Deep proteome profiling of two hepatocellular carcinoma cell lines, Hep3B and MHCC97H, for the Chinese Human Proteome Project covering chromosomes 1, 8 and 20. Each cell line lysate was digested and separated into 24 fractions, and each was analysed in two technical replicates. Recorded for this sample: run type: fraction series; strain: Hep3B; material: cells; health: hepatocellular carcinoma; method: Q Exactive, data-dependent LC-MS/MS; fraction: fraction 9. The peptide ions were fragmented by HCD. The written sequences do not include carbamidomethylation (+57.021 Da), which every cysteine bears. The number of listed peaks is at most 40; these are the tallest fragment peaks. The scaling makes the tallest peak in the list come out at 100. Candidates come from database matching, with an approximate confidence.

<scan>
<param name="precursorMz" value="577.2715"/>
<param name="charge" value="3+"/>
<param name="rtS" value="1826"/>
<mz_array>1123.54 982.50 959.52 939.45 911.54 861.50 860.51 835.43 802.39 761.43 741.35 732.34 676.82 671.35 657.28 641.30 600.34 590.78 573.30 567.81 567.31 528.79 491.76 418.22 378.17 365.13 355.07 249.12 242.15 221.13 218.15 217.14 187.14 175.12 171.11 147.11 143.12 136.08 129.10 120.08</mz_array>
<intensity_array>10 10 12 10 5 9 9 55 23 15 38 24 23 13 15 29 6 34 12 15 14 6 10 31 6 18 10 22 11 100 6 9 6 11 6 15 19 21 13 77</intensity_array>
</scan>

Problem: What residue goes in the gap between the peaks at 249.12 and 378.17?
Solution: The gap equals 129.05 and corresponds to glutamate (E), which has a residue mass of 129.04.

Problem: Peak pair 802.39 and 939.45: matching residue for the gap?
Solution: That is a gap of 137.06, so it matches histidine (H) (residue mass 137.06).

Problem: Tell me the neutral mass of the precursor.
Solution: By the relation M = (m/z − 1.00728) × 3, M is 1728.793 Da.

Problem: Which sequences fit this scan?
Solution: TFEATGPSHMSFYVR (confidence 0.99)

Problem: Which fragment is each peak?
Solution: 221.13 (a2); 120.08 (imm F); 741.35 (y13(2+)); 590.78 (y10(2+)); 641.30 (y11(2+)); 732.34 (y13-H2O(2+)); 802.39 (y6); 676.82 (y12(2+)); 249.12 (b2); 136.08 (imm Y); 671.35 (y5); 175.12 (y1); 1123.54 (y9); 939.45 (y7); 378.17 (b3)